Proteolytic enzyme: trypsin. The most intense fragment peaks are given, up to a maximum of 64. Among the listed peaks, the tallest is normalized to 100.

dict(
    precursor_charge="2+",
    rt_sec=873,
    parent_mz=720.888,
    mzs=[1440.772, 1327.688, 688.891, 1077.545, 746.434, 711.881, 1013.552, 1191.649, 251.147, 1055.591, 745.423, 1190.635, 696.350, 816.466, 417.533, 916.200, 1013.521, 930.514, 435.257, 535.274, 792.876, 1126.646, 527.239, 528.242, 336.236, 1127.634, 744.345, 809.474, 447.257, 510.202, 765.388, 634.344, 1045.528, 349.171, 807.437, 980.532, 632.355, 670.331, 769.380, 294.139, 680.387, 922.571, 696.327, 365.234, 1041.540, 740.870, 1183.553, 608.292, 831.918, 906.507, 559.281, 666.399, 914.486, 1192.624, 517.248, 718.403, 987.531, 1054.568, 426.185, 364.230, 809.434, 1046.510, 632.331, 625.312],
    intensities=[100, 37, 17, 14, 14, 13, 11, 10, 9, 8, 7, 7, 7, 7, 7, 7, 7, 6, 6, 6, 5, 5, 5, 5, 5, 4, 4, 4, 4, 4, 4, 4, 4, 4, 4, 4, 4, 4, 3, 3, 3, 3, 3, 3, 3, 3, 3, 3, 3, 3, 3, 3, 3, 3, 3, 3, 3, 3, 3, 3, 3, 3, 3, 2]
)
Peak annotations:
y5: 632.355
y6: 745.423
y7: 816.466
y8: 930.514
y9: 1077.545
y10: 1190.635
y11: 1327.688
b2: 251.147
b3: 364.230
b5: 625.312
b6: 696.350
b7: 809.434
y9-64: 1013.552
b5-17: 608.292
a3: 336.236
prec-64^2: 688.891
prec-18^2: 711.881
prec: 1440.772
Peptide candidates:
#1 LHIM(ox)NALAWLSR	secure
Modified residues: oxidation on M4 | Formula: C65H105N19O16S | Calculated monoisotopic mass: 1439.7707 Da | Observed mass: 1439.761 Da | Order not fixed by the main ion series: A8-R12